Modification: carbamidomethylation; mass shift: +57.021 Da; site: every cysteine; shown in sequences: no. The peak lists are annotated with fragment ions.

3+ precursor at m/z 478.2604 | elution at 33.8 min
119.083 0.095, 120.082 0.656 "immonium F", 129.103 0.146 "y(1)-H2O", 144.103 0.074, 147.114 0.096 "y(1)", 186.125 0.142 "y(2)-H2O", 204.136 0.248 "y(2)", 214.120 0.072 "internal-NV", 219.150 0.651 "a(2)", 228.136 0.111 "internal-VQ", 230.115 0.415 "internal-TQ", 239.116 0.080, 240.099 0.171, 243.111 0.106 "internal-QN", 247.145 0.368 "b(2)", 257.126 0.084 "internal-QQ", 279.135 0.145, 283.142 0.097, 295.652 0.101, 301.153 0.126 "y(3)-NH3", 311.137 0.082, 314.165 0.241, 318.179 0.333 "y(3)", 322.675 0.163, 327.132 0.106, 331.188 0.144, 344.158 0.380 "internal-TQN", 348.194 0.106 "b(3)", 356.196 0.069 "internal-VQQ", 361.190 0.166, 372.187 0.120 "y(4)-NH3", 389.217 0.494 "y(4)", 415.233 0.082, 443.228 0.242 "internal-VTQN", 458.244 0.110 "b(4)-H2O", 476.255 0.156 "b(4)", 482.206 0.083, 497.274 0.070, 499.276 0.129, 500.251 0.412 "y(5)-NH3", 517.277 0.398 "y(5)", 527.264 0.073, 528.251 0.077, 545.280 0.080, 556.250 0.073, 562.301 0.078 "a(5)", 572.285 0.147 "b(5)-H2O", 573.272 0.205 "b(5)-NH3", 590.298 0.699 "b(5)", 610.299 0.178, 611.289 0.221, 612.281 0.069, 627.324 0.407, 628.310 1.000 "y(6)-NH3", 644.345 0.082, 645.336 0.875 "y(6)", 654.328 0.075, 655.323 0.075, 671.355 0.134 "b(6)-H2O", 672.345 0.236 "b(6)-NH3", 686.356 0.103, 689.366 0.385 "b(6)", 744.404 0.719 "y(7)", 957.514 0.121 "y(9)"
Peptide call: FVTQNVVQQANGK - confident
PTMs: none
Matched intensity: 75%
Cleavages seen: 11 of 12
Organism: Homo sapiens
Order not shown by the fragments: F1-V2

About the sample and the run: Species of origin: Homo sapiens. Fragmentation | HCD.